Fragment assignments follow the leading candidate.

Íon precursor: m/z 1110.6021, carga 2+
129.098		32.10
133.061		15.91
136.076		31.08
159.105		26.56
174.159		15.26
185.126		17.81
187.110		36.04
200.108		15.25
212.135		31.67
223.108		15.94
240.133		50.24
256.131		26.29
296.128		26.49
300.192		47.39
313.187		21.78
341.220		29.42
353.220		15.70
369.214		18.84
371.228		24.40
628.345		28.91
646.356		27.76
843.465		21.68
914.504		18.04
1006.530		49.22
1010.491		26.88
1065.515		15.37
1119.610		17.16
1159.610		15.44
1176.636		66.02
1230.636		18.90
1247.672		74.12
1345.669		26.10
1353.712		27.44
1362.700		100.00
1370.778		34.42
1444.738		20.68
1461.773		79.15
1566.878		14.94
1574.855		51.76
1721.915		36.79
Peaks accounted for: y(1) (133.06), imm(Y) (136.08), b(2) (187.11), b(3) (300.19), int LAQ (313.19), b(4)-H2O (353.22), b(4) (371.23), b(6)-H2O (628.35), b(6) (646.36), y(9) (1006.53), y(10) (1119.61), y(11)-NH3 (1159.61), y(11) (1176.64), y(12)-NH3 (1230.64), y(12) (1247.67), y(13)-NH3 (1345.67), y(13) (1362.70), b(13) (1370.78), y(14)-NH3 (1444.74), y(14) (1461.77), y(15) (1574.86), y(16) (1721.92)
Rank 1: SVLAQFLVDAGIRPVSIASYN
Posterior probability: 99%
Alternatives: none
PTMs: none
Calculated monoisotopic mass: 2219.1950 Da
Matched intensity: 66%
Backbone bonds with an ion: 13 of 20
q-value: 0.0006

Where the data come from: Peptides were produced with trypsin as the protease.